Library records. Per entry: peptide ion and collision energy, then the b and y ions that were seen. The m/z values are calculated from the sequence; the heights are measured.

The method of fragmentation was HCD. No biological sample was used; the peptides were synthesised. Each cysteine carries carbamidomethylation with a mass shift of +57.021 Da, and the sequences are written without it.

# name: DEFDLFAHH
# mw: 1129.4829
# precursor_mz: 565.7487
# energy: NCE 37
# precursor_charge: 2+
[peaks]
156.077   1000 [y1] | 245.077   636 [b2] | 293.136   253 [y2] | 364.173   185 [y3] | 392.145   44 [b3] | 443.714   9 [y7(2+)] | 507.172   51 [b4] | 511.241   267 [y4] |
624.325   227 [y5] | 739.352   229 [y6] | 886.421   116 [y7]

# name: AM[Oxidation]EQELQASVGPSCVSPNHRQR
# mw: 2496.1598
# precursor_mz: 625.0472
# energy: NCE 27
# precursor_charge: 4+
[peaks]
175.119   13 [y1] | 219.080   31 [b2] | 348.122   16 [b3] | 446.555   160 [y11(3+)] | 447.736   25 [y7(2+)] | 465.562   162 [y12(3+)] | 476.181   36 [b4] | 497.270   24 [y8(2+)] |
498.585   40 [y13(3+)] | 527.595   13 [y14(3+)] | 551.274   10 [y15(3+)] | 577.286   33 [y9(2+)] | 593.960   10 [y16(3+)] | 605.224   172 [b5] | 620.802   89 [y10(2+)] | 669.328   550 [y11(2+)] |
697.839   1000 [y12(2+)] | 718.308   115 [b6] | 747.373   271 [y13(2+)] | 790.889   287 [y14(2+)] | 826.408   272 [y15(2+)] | 846.366   74 [b7] | 890.437   51 [y16(2+)] | 917.403   38 [b8] |
1004.435   36 [b9]

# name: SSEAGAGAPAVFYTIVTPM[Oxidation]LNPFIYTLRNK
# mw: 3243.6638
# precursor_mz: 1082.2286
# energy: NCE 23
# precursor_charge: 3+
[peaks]
147.113   6 [y1] | 175.071   55 [b2] | 304.114   123 [b3] | 375.151   138 [b4] | 432.173   51 [b5] | 503.210   189 [b6] | 560.231   76 [b7] | 576.332   17 [y9(2+)] |
631.268   350 [b8] | 633.354   11 [y10(2+)] | 794.452   19 [y6] | 799.358   16 [b10] | 811.940   78 [y13(2+)] | 862.464   60 [y14(2+)] | 898.427   28 [b11] | 911.998   46 [y15(2+)] |
968.540   19 [y16(2+)] | 1019.064   14 [y17(2+)] | 1100.595   46 [y18(2+)] | 1151.657   21 [y9] | 1174.130   67 [y19(2+)] | 1223.664   23 [y20(2+)] | 1307.709   1000 [y22(2+)] | 1343.227   123 [y23(2+)] |
1371.738   456 [y24(2+)] | 1407.257   100 [y25(2+)] | 1435.767   214 [y26(2+)] | 1471.286   47 [y27(2+)] | 1622.872   41 [y13]

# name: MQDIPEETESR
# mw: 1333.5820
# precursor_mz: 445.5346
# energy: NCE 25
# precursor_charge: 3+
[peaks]
175.119   232 [y1] | 260.106   857 [b2] | 262.151   483 [y2] | 375.133   792 [b3] | 424.193   593 [y7(2+)] | 488.217   1000 [b4] | 492.241   565 [y4] | 585.270   861 [b5] |
621.284   295 [y5] | 714.313   591 [b6]

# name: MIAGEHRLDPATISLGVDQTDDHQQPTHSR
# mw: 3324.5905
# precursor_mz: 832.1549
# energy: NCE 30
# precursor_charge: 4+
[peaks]
175.119   233 [y1] | 245.132   364 [b2] | 262.151   118 [y2] | 495.747   299 [y8(2+)] | 512.256   986 [b9(2+)] | 574.259   159 [y15(3+)] | 596.301   424 [b11(2+)] | 597.310   682 [y5] |
646.824   491 [b12(2+)] | 703.366   208 [b13(2+)] | 725.327   395 [y12(2+)] | 746.882   327 [b14(2+)] | 779.378   440 [b22(3+)] | 782.840   488 [y13(2+)] | 795.393   216 [b7] | 803.424   162 [b15(2+)] |
860.885   1000 [y15(2+)] | 917.427   519 [y16(2+)] | 942.787   218 [b26(3+)] | 960.943   999 [y17(2+)] | 990.486   218 [y8] | 1004.150   296 [y27(3+)] | 1017.485   317 [y18(2+)] | 1022.156   378 [b28(3+)] |
1023.504   333 [b9] | 1027.829   574 [y28(3+)] | 1065.524   214 [y29(3+)] | 1152.054   242 [y21(2+)]

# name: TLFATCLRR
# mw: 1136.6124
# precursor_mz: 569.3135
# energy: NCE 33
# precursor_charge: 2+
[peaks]
175.119   943 [y1] | 215.139   1000 [b2] | 302.671   35 [y4(2+)] | 331.220   40 [y2] | 353.195   77 [y5(2+)] | 362.207   263 [b3] | 388.713   147 [y6(2+)] | 433.245   67 [b4] |
444.304   38 [y3] | 462.248   830 [y7(2+)] | 518.790   300 [y8(2+)] | 534.292   24 [b5] | 604.335   83 [y4] | 705.382   143 [y5] | 776.420   215 [y6] | 923.488   259 [y7] |
963.508   318 [b8]

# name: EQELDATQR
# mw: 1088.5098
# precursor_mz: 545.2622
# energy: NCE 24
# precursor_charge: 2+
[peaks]
175.119   78 [y1] | 258.108   157 [b2] | 295.648   5 [y5(2+)] | 303.178   132 [y2] | 352.190   20 [y6(2+)] | 387.151   70 [b3] | 404.225   297 [y3] | 416.712   41 [y7(2+)] |
475.262   421 [y4] | 480.741   19 [y8(2+)] | 500.235   16 [b4] | 590.289   1000 [y5] | 615.262   8 [b5] | 703.373   436 [y6] | 832.416   548 [y7]

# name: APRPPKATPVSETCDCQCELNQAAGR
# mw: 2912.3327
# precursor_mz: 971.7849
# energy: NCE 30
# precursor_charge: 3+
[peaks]
175.119   127 [y1] | 232.140   627 [y2] | 303.178   589 [y3] | 325.198   368 [b3] | 374.215   596 [y4] | 410.245   64 [b8(2+)] | 458.772   30 [b9(2+)] | 502.273   380 [y5] |
508.306   239 [b10(2+)] | 551.822   84 [b11(2+)] | 616.316   1000 [y6] | 647.399   112 [b6] | 653.785   35 [y11(2+)] | 666.867   209 [b13(2+)] | 718.436   156 [b7] | 729.400   555 [y7] |
746.882   149 [b14(2+)] | 804.396   533 [b15(2+)] | 819.484   552 [b8] | 858.443   488 [y8] | 884.411   198 [b16(2+)] | 948.441   276 [b17(2+)] | 1015.605   235 [b10] | 1018.473   876 [y9] |
1028.456   132 [b18(2+)] | 1047.936   230 [y18(2+)] | 1092.977   225 [b19(2+)] | 1102.637   33 [b11] | 1146.532   255 [y10] | 1149.519   144 [b20(2+)] | 1198.025   77 [y21(2+)] | 1206.541   101 [b21(2+)] |
1231.679   206 [b12] | 1270.570   146 [b22(2+)] | 1295.078   38 [y23(2+)] | 1306.089   85 [b23(2+)] | 1306.563   503 [y11] | 1332.727   93 [b13] | 1341.607   43 [b24(2+)] | 1421.590   335 [y12] |
1581.620   184 [y13] | 1607.785   85 [b15] | 1682.668   110 [y14]

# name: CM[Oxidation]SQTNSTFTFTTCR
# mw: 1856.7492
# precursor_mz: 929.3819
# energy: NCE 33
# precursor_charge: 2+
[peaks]
175.119   373 [y1] | 308.073   941 [b2] | 335.150   115 [y2] | 395.105   208 [b3] | 436.197   533 [y3] | 537.245   653 [y4] | 684.313   586 [y5] | 785.361   1000 [y6] |
932.429   691 [y7] | 1033.477   748 [y8] | 1120.509   964 [y9] | 1234.552   836 [y10] | 1335.600   989 [y11] | 1550.690   424 [y13]

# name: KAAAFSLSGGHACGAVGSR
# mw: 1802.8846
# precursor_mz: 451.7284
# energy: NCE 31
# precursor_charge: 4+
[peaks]
175.119   127 [y1] | 200.139   29 [b2] | 319.172   293 [y3] | 342.214   142 [b4] | 418.241   147 [y4] | 457.717   184 [y9(2+)] | 486.227   99 [y10(2+)] | 489.278   211 [y5] |
489.282   211 [b5] | 514.738   261 [y11(2+)] | 546.299   126 [y6] | 558.254   1000 [y12(2+)] | 576.314   349 [b6] | 614.796   127 [y13(2+)] | 658.312   105 [y14(2+)] | 689.398   63 [b7] |
706.330   217 [y7] | 777.367   260 [y8]

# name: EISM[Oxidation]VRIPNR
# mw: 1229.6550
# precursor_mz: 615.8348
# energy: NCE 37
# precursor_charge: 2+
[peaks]
175.119   1000 [y1] | 243.134   175 [b2] | 328.204   54 [y5(2+)] | 330.166   55 [b3] | 377.738   167 [y6(2+)] | 386.215   455 [y3] | 499.299   282 [y4] | 551.313   51 [y9(2+)] |
732.371   52 [b6] | 754.468   24 [y6]

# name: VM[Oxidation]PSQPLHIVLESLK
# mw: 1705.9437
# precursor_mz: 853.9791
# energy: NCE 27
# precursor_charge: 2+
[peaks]
147.113   33 [y1] | 247.111   132 [b2] | 260.197   11 [y2] | 347.229   36 [y3] | 559.254   53 [b5] | 589.356   16 [y5] | 682.401   12 [y12(2+)] | 688.424   29 [y6] |
730.927   1000 [y13(2+)] | 804.445   71 [y14(2+)] | 938.567   31 [y8] | 1148.704   253 [y10] | 1360.729   12 [b12] | 1460.847   236 [y13]